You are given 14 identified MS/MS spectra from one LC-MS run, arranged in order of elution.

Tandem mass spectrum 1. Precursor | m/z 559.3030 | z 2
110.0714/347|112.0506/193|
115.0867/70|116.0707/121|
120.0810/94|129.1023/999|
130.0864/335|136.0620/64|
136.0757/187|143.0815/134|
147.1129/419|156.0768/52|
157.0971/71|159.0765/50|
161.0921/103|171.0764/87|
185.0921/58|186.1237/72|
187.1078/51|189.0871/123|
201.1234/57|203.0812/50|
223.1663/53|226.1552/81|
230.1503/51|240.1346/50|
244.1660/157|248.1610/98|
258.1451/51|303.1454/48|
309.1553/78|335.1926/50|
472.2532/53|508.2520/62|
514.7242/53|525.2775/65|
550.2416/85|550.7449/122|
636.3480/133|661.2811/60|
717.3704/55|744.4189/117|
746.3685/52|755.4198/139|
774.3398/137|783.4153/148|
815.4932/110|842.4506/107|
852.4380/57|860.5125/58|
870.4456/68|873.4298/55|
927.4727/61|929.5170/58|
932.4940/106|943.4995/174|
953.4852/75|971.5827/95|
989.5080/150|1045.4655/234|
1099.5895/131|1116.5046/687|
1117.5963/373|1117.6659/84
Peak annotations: [(147.1129, "y1 +K"), (248.1610, "y2 +T"), (335.1926, "y3 +S"), (929.5170, "y7"), (189.0871, "b2 +ST"), (508.2520, "b4 +YR"), (636.3480, "b5 +K"), (783.4153, "b6 +F"), (870.4456, "b7 +S"), (129.1023, "y1-H2O"), (130.0864, "y1-NH3"), (230.1503, "y2-H2O"), (171.0764, "b2-H2O"), (852.4380, "b7-H2O"), (953.4852, "b8-H2O"), (161.0921, "a2"), (755.4198, "a6"), (842.4506, "a7"), (1117.5963, "precursor"), (120.0810, "Imm-F"), (136.0757, "Imm-Y")]
Best match: STYRKFSTK
Estimated probability: 0.99
Close rivals: none
Modified residues: none
Error: -1.2 ppm
Source protein: Cadherin-1 (CDH1, P12830)
Position in protein: 105-113
Order not shown by the fragments: S1-T2, Y3-R4

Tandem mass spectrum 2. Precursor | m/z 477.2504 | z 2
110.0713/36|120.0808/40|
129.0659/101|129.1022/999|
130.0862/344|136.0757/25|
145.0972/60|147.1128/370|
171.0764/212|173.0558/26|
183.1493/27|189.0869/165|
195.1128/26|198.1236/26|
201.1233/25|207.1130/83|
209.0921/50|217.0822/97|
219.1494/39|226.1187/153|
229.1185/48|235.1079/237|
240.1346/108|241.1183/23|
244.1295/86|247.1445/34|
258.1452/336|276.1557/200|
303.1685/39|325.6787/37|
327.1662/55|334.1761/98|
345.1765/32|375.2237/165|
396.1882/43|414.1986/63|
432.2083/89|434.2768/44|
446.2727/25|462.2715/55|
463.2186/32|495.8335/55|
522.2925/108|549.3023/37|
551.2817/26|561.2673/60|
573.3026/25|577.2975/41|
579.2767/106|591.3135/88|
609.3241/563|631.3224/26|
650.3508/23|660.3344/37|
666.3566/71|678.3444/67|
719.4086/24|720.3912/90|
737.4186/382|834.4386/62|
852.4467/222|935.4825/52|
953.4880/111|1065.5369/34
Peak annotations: [(147.1128, "y1 +K"), (276.1557, "y2 +E"), (375.2237, "y3 +V"), (522.2925, "y4 +F"), (609.3241, "y5 +S"), (737.4186, "y6 +K"), (852.4467, "y7 +D"), (217.0822, "b2 +TD"), (345.1765, "b3 +K"), (432.2083, "b4 +S"), (579.2767, "b5 +F"), (678.3444, "b6 +V"), (129.1022, "y1-H2O"), (130.0862, "y1-NH3"), (258.1452, "y2-H2O"), (591.3135, "y5-H2O"), (719.4086, "y6-H2O"), (720.3912, "y6-NH3"), (834.4386, "y7-H2O"), (327.1662, "b3-H2O"), (414.1986, "b4-H2O"), (561.2673, "b5-H2O"), (660.3344, "b6-H2O"), (189.0869, "a2"), (551.2817, "a5"), (650.3508, "a6"), (953.4880, "precursor"), (201.1233, "int VE-CO"), (207.1130, "int SF-CO"), (219.1494, "int FV-CO"), (229.1185, "int VE"), (235.1079, "int SF"), (244.1295, "int DK"), (247.1445, "int FV"), (334.1761, "int SFV"), (462.2715, "int KSFV"), (463.2186, "int SFVE"), (120.0808, "Imm-F")]
Best match: TDKSFVEK
Estimated probability: 0.99
Close rivals: none
Modified residues: none
Error: -0.3 ppm
Order not shown by the fragments: none

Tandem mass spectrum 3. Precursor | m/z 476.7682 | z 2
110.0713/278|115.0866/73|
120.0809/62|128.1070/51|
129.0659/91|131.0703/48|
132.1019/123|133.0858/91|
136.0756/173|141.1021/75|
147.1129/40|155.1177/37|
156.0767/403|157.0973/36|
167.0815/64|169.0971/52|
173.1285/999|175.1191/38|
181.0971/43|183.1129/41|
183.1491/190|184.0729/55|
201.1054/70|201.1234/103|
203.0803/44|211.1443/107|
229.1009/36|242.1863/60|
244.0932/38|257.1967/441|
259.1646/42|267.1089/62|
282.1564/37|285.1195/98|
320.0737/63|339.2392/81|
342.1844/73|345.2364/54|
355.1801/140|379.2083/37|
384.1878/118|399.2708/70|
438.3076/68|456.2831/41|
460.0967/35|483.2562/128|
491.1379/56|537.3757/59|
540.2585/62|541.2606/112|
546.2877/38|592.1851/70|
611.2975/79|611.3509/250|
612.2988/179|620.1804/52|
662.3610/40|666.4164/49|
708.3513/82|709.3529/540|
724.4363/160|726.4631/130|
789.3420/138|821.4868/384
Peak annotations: [(156.0767, "y1 +H"), (285.1195, "y2 +E"), (384.1878, "y3 +V"), (483.2562, "y4 +V"), (611.3509, "y5 +K"), (724.4363, "y6 +L"), (821.4868, "y7 +P"), (229.1009, "b2 +MP"), (342.1844, "b3 +L"), (267.1089, "y2-H2O"), (201.1054, "a2"), (339.2392, "int PLK"), (438.3076, "int PLKV"), (456.2831, "int KVVE"), (537.3757, "int PLKVV"), (666.4164, "int PLKVVE"), (110.0713, "Imm-H")]
Best match: MPLKVVEH
Estimated probability: 0.99
Close rivals: none
Modified residues: none
Error: +0.7 ppm
Source protein: Exostosin-2 (EXT2, Q93063)
Position in protein: 687-694
Order not shown by the fragments: none

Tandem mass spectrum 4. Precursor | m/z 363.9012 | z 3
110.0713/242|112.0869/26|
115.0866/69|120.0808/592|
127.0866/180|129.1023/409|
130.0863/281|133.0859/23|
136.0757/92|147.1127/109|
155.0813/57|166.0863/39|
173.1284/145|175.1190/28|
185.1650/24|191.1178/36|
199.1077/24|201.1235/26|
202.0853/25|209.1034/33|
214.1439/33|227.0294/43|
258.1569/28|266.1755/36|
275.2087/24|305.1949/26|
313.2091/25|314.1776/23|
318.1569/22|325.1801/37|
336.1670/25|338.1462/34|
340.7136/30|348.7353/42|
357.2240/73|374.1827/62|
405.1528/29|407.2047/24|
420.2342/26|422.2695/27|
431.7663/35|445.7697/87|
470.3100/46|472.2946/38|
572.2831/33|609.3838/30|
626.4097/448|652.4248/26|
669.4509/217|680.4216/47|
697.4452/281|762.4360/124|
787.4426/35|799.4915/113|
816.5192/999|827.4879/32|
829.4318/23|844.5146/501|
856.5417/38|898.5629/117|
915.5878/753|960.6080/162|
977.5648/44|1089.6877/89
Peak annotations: [(147.1127, "y1 +K"), (258.1569, "b2 +RT"), (357.2240, "b3 +V"), (470.3100, "b4 +I"), (626.4097, "b5 +R"), (697.4452, "b6 +A"), (844.5146, "b7 +F"), (472.2946, "b8(2+) +V"), (129.1023, "y1-H2O"), (130.0863, "y1-NH3"), (609.3838, "b5-NH3"), (305.1949, "b5-NH3(2+)"), (680.4216, "b6-NH3"), (340.7136, "b6-NH3(2+)"), (827.4879, "b7-NH3"), (669.4509, "a6"), (816.5192, "a7"), (1089.6877, "precursor"), (173.1284, "int TV-CO"), (201.1235, "int TV"), (112.0869, "Imm-R-NH3"), (120.0808, "Imm-F")]
Best match: RTVIRAFVK
Estimated probability: 0.99
Close rivals: none
Modified residues: none
Error: -0.1 ppm
Source protein: Large ribosomal subunit protein bL20m (MRPL20, Q9BYC9)
Position in protein: 44-52
Order not shown by the fragments: R1-T2

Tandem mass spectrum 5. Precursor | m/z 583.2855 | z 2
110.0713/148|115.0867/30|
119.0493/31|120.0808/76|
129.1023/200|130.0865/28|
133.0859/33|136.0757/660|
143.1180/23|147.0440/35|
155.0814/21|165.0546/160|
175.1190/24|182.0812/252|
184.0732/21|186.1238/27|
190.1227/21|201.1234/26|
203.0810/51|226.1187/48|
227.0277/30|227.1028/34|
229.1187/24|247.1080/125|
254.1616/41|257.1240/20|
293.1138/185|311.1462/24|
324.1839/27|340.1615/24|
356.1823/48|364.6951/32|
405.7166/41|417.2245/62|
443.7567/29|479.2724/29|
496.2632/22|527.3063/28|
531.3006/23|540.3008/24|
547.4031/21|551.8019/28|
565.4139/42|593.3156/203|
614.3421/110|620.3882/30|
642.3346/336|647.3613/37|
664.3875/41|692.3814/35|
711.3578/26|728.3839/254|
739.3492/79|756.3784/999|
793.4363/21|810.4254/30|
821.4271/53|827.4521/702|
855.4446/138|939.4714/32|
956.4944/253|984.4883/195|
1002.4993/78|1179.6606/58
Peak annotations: [(182.0812, "y1 +Y"), (1002.4993, "y8"), (417.2245, "b3 +YPR"), (642.3346, "b5 +PQ"), (756.3784, "b6 +N"), (855.4446, "b7 +V"), (984.4883, "b8 +E"), (293.1138, "y2-H2O"), (496.2632, "b4-H2O"), (739.3492, "b6-NH3"), (614.3421, "a5"), (728.3839, "a6"), (827.4521, "a7"), (956.4944, "a8"), (201.1234, "int VE-CO"), (226.1187, "int PQ"), (229.1187, "int VE"), (254.1616, "int PR"), (340.1615, "int PQN"), (479.2724, "int PRPQ"), (593.3156, "int PRPQN"), (692.3814, "int PRPQNV"), (136.0757, "Imm-Y")]
Best match: YPRPQNVEY
Estimated probability: 0.99
Close rivals: none
Modified residues: none
Error: +0.1 ppm
Source protein: Epithelial sodium channel subunit alpha (SCNN1A, P37088)
Position in protein: 436-444
Order not shown by the fragments: P2-R3, P4-Q5

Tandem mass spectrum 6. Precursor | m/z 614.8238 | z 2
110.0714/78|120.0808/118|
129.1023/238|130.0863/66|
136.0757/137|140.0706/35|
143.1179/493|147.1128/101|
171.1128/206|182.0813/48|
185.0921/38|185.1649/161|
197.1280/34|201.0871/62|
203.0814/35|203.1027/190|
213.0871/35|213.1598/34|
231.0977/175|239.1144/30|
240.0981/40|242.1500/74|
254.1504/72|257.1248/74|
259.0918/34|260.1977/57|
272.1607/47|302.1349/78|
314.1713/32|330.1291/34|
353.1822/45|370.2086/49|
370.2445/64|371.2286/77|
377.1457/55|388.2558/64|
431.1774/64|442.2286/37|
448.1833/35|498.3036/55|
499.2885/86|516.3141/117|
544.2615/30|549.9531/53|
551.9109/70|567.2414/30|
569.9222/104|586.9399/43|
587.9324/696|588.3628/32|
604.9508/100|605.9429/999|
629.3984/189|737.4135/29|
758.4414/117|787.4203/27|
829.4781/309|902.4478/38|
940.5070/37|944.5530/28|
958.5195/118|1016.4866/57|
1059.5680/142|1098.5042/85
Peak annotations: [(147.1128, "y1 +K"), (787.4203, "y6"), (902.4478, "y7 +D"), (1016.4866, "y8 +N"), (213.1598, "b2 +IV"), (442.2286, "b4 +ND"), (129.1023, "y1-H2O"), (130.0863, "y1-NH3"), (185.1649, "a2"), (120.0808, "Imm-F"), (136.0757, "Imm-Y")]
Best match: IVNDFAYMKK
Estimated probability: 0.90
Close rivals: none
Modified residues: none
Error: +0.7 ppm
Source protein: Transmembrane emp24 domain-containing protein 10 (TMED10, P49755)
Position in protein: 161-170
Order not shown by the fragments: I1-V2, F5-K9

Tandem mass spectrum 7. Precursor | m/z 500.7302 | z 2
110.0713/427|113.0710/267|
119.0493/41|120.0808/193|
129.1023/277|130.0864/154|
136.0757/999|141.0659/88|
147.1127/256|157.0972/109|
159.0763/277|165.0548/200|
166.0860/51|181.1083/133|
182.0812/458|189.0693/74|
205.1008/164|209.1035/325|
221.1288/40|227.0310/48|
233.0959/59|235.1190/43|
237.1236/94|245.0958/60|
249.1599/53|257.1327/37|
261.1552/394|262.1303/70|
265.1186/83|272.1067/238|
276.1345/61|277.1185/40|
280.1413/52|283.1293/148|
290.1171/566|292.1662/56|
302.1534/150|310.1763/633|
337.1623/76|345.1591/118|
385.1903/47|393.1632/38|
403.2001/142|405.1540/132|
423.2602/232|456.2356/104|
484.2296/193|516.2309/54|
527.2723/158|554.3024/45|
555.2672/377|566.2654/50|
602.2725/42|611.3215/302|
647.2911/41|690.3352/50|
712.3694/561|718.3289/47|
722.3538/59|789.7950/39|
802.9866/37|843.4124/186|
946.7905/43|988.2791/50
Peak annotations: [(182.0812, "y1 +Y"), (283.1293, "y2 +T"), (209.1035, "b2 +HA"), (280.1413, "b3 +A"), (337.1623, "b4 +G"), (484.2296, "b5 +F"), (555.2672, "b6 +A"), (718.3289, "b7 +Y"), (265.1186, "y2-H2O"), (262.1303, "b3-H2O"), (181.1083, "a2"), (456.2356, "a5"), (527.2723, "a6"), (690.3352, "a7"), (276.1345, "int AGF"), (110.0713, "Imm-H"), (120.0808, "Imm-F"), (136.0757, "Imm-Y")]
Best match: HAAGFAYTY
Estimated probability: 0.99
Close rivals: none
Modified residues: none
Error: +0.8 ppm
Source protein: Serine protease FAM111A (FAM111A, Q96PZ2)
Position in protein: 556-564
Order not shown by the fragments: H1-A2
Likely co-fragmented peptide: GTMTGMLYK, charge 2, m/z 501.24; its peaks: y1 147.1127, b2 159.0763, b3 290.1171, y2 310.1763, y3 423.2602, y4 554.3024, y5 611.3215, y6 712.3694, y7 843.4124

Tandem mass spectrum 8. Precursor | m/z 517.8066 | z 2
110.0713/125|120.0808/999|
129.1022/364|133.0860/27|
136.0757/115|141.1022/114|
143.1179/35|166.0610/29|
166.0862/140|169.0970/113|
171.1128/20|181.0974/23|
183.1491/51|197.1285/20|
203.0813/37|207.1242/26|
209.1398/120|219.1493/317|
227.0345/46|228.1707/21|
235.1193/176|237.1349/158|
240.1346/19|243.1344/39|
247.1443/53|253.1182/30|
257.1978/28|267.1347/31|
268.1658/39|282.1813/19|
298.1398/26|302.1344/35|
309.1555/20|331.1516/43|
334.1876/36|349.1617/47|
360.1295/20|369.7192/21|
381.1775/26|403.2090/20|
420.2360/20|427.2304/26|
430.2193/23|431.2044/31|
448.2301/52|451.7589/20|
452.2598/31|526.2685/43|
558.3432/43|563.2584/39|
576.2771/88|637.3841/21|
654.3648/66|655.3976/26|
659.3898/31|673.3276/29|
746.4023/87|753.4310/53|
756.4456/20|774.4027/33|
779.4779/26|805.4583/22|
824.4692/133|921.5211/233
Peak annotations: [(166.0862, "y1 +F"), (267.1347, "y2 +T"), (526.2685, "y4 +KM"), (654.3648, "y5 +K"), (753.4310, "y6 +V"), (824.4692, "y7 +A"), (921.5211, "y8 +P"), (282.1813, "b3 +LPA"), (452.2598, "y8-H2O(2+)"), (183.1491, "a2"), (268.1658, "int PAV"), (655.3976, "int PAVKKM"), (120.0808, "Imm-F")]
Best match: LPAVKKMTF
Estimated probability: 0.99
Close rivals: none
Modified residues: none
Error: -0.7 ppm
Source protein: Cyclin-dependent kinase 11B (CDK11B, P21127)
Position in protein: 668-676
Order not shown by the fragments: K6-M7

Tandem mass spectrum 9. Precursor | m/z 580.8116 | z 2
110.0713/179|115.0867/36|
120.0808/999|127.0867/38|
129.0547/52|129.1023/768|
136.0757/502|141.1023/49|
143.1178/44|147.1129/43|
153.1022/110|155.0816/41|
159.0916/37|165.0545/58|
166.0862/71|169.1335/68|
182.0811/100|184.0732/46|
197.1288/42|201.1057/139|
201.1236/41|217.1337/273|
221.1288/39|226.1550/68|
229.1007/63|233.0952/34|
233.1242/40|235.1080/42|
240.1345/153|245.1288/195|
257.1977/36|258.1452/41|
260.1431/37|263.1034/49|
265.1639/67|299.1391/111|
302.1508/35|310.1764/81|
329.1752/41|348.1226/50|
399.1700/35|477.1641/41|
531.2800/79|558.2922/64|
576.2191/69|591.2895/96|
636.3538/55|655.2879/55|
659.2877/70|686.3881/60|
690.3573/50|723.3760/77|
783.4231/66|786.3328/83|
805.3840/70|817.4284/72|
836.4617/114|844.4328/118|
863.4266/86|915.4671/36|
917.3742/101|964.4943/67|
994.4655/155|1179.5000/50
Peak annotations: [(182.0811, "y1 +Y"), (558.2922, "y4 +KTF"), (686.3881, "y5 +K"), (817.4284, "y6 +M"), (964.4943, "y7 +F"), (531.2800, "y8(2+) +P"), (197.1288, "b2 +VP"), (169.1335, "a2"), (120.0808, "Imm-F"), (136.0757, "Imm-Y")]
Best match: VPFMKKTFY
Estimated probability: 0.99
Close rivals: none
Modified residues: none
Error: -1.2 ppm
Source protein: Metal cation symporter ZIP14 (SLC39A14, Q15043)
Position in protein: 175-183
Order not shown by the fragments: K6-F8

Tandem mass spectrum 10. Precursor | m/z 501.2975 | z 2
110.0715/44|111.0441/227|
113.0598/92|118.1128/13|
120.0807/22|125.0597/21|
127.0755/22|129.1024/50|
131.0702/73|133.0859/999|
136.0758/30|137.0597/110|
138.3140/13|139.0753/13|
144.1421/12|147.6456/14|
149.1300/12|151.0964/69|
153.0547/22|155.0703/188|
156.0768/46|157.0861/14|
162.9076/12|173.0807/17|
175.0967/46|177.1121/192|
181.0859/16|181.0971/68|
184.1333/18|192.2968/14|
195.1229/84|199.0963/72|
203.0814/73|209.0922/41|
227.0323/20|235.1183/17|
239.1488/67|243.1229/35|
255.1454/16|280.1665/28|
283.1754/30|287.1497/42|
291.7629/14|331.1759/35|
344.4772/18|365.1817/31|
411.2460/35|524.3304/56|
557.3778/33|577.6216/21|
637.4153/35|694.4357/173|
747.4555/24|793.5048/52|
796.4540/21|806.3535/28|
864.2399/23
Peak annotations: [(156.0768, "y1 +H"), (255.1454, "y2 +V"), (411.2460, "y3 +R"), (524.3304, "y4 +I"), (637.4153, "y5 +L"), (694.4357, "y6 +G"), (793.5048, "y7 +V"), (209.0922, "b2 +[Gln->pyro-Glu]-QP"), (365.1817, "b4 +VG"), (747.4555, "b7 +LIR"), (181.0971, "a2"), (280.1665, "a3"), (110.0715, "Imm-H")]
Best match: [Gln->pyro-Glu]-QPVGLIRVH
Estimated probability: 0.99
Close rivals: none
Modified residues: cyclisation to pyroglutamate on the N-terminus
Error: -1.3 ppm
Source protein: BBSome complex member BBS1 (BBS1, Q8NFJ9)
Position in protein: 291-299
Order not shown by the fragments: Q1-P2

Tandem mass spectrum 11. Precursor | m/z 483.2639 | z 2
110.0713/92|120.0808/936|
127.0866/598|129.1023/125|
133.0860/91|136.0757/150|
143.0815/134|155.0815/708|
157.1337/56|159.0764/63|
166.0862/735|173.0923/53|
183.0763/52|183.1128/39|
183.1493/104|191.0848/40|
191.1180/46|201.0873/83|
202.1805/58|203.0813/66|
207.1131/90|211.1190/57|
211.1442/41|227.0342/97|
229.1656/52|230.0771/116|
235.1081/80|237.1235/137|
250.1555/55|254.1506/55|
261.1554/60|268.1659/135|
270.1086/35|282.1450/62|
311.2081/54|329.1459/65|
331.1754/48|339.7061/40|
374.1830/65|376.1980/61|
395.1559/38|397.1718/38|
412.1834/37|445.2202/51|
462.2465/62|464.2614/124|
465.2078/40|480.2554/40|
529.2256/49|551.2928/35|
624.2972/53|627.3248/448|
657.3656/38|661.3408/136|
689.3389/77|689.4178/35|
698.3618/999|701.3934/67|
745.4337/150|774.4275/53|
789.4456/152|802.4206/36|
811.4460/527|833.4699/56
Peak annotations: [(166.0862, "y1 +F"), (237.1235, "y2 +A"), (464.2614, "y4 +AR"), (627.3248, "y5 +Y"), (698.3618, "y6 +A"), (811.4460, "y7 +L"), (155.0815, "b2 +GP"), (268.1659, "b3 +L"), (376.1980, "y3-NH3"), (250.1555, "b3-H2O"), (127.0866, "a2"), (183.1493, "int PL-CO"), (207.1131, "int AY-CO"), (211.1442, "int PL"), (235.1081, "int AY"), (462.2465, "int AYAR"), (120.0808, "Imm-F"), (136.0757, "Imm-Y")]
Best match: GPLAYARAF
Estimated probability: 0.99
Close rivals: none
Modified residues: none
Error: +0.2 ppm
Order not shown by the fragments: G1-P2, A6-R7

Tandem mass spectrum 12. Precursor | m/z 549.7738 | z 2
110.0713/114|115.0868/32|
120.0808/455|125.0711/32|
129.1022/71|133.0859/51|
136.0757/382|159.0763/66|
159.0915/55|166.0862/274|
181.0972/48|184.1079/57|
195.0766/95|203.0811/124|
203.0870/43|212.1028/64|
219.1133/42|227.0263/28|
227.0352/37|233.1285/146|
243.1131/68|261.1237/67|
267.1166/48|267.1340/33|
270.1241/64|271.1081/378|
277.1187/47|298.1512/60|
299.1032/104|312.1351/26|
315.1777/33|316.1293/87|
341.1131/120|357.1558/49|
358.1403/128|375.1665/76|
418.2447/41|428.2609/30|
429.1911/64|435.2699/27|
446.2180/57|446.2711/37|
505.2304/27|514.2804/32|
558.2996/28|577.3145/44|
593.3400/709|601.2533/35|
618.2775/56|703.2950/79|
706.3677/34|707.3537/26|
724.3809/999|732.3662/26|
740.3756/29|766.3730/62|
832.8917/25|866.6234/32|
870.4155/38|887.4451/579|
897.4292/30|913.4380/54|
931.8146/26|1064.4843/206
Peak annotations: [(166.0862, "y1 +F"), (435.2699, "y3 +RL"), (593.3400, "y5 +GT"), (724.3809, "y6 +M"), (887.4451, "y7 +Y"), (212.1028, "b2 +NP"), (375.1665, "b3 +Y"), (418.2447, "y3-NH3"), (706.3677, "y6-H2O"), (707.3537, "y6-NH3"), (870.4155, "y7-NH3"), (195.0766, "b2-NH3"), (357.1558, "b3-H2O"), (358.1403, "b3-NH3"), (184.1079, "a2"), (159.0763, "int GT"), (233.1285, "int PY-CO"), (261.1237, "int PY"), (315.1777, "int GTR"), (428.2609, "int GTRL"), (446.2180, "int MGTR"), (120.0808, "Imm-F"), (136.0757, "Imm-Y")]
Best match: NPYMGTRLF
Estimated probability: 0.99
Close rivals: none
Modified residues: none
Error: +0.2 ppm
Source protein: Midasin (MDN1, Q9NU22)
Position in protein: 2003-2011
Order not shown by the fragments: N1-P2, G5-T6, R7-L8

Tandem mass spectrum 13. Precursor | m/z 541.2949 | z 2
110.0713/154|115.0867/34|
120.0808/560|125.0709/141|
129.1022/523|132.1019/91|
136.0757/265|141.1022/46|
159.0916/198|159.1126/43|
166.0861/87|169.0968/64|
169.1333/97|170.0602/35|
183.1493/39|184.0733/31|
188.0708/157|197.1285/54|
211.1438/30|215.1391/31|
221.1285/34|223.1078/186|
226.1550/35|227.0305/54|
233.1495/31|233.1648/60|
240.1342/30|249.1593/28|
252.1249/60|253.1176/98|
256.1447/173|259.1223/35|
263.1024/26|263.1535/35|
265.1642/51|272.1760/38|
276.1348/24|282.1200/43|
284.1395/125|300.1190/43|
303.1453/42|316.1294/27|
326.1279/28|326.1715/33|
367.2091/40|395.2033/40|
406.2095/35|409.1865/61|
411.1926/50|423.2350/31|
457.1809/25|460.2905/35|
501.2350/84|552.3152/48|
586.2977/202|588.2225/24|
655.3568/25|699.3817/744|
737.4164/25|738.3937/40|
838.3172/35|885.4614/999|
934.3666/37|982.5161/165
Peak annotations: [(166.0861, "y1 +F"), (423.2350, "y3 +RT"), (586.2977, "y4 +Y"), (699.3817, "y5 +L"), (885.4614, "y6 +W"), (982.5161, "y7 +P"), (197.1285, "b2 +VP"), (406.2095, "y3-NH3"), (169.1333, "a2"), (256.1447, "int PW-CO"), (284.1395, "int PW"), (120.0808, "Imm-F"), (136.0757, "Imm-Y"), (159.0916, "Imm-W")]
Best match: VPWLYRTF
Estimated probability: 0.99
Close rivals: none
Modified residues: none
Error: -0.4 ppm
Source protein: Cholesterol 25-hydroxylase (CH25H, O95992)
Position in protein: 149-156
Order not shown by the fragments: R6-T7

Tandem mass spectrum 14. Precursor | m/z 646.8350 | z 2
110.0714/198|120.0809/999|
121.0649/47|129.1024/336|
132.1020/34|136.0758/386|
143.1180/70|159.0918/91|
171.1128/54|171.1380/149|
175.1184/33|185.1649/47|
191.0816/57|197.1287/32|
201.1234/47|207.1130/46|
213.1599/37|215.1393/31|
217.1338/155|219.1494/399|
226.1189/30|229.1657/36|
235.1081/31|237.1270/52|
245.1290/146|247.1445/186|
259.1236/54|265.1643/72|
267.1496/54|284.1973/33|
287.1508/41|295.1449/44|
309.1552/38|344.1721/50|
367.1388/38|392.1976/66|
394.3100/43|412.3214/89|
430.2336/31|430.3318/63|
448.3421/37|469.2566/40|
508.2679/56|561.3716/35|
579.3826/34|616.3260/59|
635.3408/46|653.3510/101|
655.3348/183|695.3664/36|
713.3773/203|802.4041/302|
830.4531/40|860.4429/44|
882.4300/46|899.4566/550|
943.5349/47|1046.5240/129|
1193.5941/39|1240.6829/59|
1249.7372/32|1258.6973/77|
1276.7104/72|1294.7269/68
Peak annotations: [(508.2679, "y3 +FRW"), (655.3348, "y4 +F"), (802.4041, "y5 +F"), (899.4566, "y6 +P"), (1046.5240, "y7 +F"), (1193.5941, "y8 +F"), (247.1445, "b2 +VF"), (344.1721, "y2-NH3"), (882.4300, "y6-NH3"), (219.1494, "a2"), (217.1338, "int FP-CO"), (245.1290, "int FP"), (267.1496, "int FF-CO"), (295.1449, "int FF"), (392.1976, "int FFP"), (695.3664, "int PFFFR"), (120.0809, "Imm-F"), (159.0918, "Imm-W")]
Best match: VFFPFFFRW
Estimated probability: 0.99
Close rivals: none
Modified residues: none
Error: +0.9 ppm
Source protein: Protein PHTF2 (PHTF2, Q8N3S3)
Position in protein: 120-128
Order not shown by the fragments: F7-W9

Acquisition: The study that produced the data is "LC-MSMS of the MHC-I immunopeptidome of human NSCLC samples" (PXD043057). Organism: Homo sapiens. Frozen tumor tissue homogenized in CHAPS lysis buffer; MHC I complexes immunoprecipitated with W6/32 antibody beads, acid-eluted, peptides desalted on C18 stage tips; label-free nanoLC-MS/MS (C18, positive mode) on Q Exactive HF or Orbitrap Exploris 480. Sample details: material: lung tumor tissue; clinical group: non-small cell lung carcinoma; extract: MHC class I immunoprecipitation (W6/32), eluted peptides. Which protease was used? None; the peptides were measured undigested.